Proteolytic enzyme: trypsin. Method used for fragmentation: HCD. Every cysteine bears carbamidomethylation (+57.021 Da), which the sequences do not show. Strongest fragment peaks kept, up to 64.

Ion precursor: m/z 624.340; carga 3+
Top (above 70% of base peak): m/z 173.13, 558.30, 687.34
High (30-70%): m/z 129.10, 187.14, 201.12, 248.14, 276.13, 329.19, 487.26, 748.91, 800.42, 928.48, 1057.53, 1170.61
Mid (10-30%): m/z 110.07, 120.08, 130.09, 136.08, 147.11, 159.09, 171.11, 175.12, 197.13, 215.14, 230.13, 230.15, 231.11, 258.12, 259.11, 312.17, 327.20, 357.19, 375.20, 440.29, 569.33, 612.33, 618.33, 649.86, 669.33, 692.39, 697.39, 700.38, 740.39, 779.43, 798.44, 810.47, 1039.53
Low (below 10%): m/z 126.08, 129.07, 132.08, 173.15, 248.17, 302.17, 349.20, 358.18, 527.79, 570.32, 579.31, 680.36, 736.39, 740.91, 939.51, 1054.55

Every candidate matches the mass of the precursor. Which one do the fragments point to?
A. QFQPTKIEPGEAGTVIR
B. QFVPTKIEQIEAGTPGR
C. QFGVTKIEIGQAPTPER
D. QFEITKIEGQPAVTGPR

Best fit: B

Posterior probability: 99%
Interpreted peaks:
* 175.12 = y1
* 329.19 = y3
* 487.26 = y5
* 558.30 = y6
* 687.34 = y7
* 800.42 = y8
* 928.48 = y9
* 1057.53 = y10
* 1170.61 = y11
* 649.86 = y12++
* 700.38 = y13++
* 748.91 = y14++
* 798.44 = y15++
* 276.13 = b2
* 375.20 = b3
* 312.17 = y3-NH3
* 669.33 = y7-H2O
* 1039.53 = y10-H2O
* 740.39 = y14-NH3++
* 258.12 = b2-H2O
* 259.11 = b2-NH3
* 357.19 = b3-H2O
* 358.18 = b3-NH3
* 1054.55 = b9-NH3
* 527.79 = b9-NH3++
* 248.14 = a2
* 618.33 = precursor-H2O+++
* 129.07 = AG internal
* 197.13 = VP internal
* 327.20 = PTK internal
* 440.29 = PTKI internal
* 569.33 = PTKIE internal
* 697.39 = PTKIEQ internal
* 120.08 = F immonium